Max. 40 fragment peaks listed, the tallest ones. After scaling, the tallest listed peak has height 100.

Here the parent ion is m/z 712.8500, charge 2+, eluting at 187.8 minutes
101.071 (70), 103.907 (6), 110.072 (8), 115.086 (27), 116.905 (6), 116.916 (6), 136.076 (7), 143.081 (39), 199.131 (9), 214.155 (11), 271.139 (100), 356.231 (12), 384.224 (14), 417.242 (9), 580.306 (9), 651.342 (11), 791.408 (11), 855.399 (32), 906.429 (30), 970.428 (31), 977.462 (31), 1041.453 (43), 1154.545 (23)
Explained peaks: 417.24 is y3, 580.31 is y4, 651.34 is y5, 855.40 is y7, 970.43 is y8, 1041.45 is y9, 1154.55 is y10, 143.08 is b2, 271.14 is b3, 384.22 is b4, 906.43 is y8-CH4SO, 977.46 is y9-CH4SO, 115.09 is a2, 101.07 is Imm-Q, 136.08 is Imm-Y
Candidate peptides: {"AAQIADGM[+15.9949]AYIER": "very high"}
Elemental formula: C60H97N17O21S | Calculated monoisotopic mass: 1423.6766 Da | Matched intensity: 87% | Cleavages seen: 8 of 12 | From protein: Tyrosine-protein kinase Yes (YES1, P07947) | Protein positions: 377-389 | Protein's organism: Homo sapiens | Measured neutral mass: 1423.685 Da | Stretches of unproven order: G7-M8, I11-R13

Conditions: Sample from Homo sapiens. Sample conditions: extract: multidrug inhibitor bead kinase enrichment; method: 2 m monolithic silica-C18 column, Q Exactive. Fragmented using HCD.